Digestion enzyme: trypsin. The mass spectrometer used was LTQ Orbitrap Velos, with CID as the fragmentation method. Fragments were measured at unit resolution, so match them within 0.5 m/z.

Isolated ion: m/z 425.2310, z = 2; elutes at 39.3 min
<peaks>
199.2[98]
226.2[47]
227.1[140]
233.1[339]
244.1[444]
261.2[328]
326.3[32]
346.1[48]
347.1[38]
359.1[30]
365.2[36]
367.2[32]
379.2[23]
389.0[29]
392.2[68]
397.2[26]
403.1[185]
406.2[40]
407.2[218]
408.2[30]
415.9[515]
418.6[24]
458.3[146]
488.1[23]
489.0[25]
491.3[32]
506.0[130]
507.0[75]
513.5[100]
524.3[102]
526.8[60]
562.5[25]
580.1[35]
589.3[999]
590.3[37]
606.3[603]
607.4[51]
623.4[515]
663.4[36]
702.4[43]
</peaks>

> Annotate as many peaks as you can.
244.1 y2 +PK
359.1 y3 +D
458.3 y4 +V
589.3 y5 +M
702.4 y6 +L
261.2 b2 +FL
392.2 b3 +M
491.3 b4 +V
606.3 b5 +D
226.2 y2-H2O
227.1 y2-NH3
233.1 a2
415.9 precursor-H2O 2+
590.3 y5 isotope
607.4 b5 isotope

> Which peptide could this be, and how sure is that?
FLMVDPK
ID confidence: 99%

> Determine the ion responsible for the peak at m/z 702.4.
The m/z 702.4 peak is y6, meaning the last 6 residues (LMVDPK), charge 1+.

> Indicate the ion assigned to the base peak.
m/z 589.3 is labelled y5, which refers to the last 5 residues (MVDPK), charge 1+.

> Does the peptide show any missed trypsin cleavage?
Count: 0.

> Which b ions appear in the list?
b2, b3, b4 and b5.